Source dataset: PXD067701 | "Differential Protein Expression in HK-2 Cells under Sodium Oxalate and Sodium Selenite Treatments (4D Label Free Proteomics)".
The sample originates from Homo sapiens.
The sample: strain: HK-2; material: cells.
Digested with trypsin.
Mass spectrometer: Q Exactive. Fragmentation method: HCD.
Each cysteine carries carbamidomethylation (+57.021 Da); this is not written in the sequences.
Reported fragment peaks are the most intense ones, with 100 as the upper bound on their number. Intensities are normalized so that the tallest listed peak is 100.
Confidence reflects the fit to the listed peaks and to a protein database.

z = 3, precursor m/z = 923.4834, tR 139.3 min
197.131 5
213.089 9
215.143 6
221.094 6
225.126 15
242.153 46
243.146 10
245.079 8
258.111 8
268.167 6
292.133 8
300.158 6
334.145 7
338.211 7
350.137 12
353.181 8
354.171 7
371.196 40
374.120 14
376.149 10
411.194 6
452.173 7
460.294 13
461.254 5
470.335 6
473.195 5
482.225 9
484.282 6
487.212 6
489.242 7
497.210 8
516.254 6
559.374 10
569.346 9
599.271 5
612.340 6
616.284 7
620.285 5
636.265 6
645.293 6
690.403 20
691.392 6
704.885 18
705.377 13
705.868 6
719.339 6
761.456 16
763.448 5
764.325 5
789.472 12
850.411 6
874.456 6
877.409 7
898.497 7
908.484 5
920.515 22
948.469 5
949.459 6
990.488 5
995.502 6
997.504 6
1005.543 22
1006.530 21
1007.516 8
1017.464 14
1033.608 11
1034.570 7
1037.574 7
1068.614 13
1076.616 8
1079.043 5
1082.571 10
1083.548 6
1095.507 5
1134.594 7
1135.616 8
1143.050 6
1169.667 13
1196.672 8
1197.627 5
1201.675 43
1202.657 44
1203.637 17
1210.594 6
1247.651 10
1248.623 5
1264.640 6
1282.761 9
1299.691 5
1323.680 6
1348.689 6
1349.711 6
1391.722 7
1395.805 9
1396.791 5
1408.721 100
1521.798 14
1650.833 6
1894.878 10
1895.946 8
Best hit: LQELGAYVDEELPDYIMVMVANKK
Assignment confidence: confident, 99%
Modified residues: none
Molecular formula: C124H198N28O39S2
Monoisotopic mass: 2767.3812 Da
Mass error: +17.0 ppm
Bond coverage: 15 of 23
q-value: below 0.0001
Protein match: Zinc finger CCCH domain-containing protein 14 (ZC3H14, Q6PJT7)
Precursor neutral mass: 2767.428 Da
Ions assigned:
225.126: b2-NH3
242.153: b2
292.133: internal GAY
300.158: internal ELG
353.181: b3-H2O
354.171: b3-NH3
371.196: b3
374.120: internal DEE
460.294: y4
473.195: internal VDEE
484.282: b4
489.242: internal LPDY
612.340: b6
690.403: y6
704.885: y12++
789.472: y7
874.456: b8
920.515: y8
997.504: y17++
1033.608: y9
1079.043: y18++
1143.050: y20++
1196.672: y10
1391.722: y12-NH3
1408.721: y12
1521.798: y13
1650.833: y14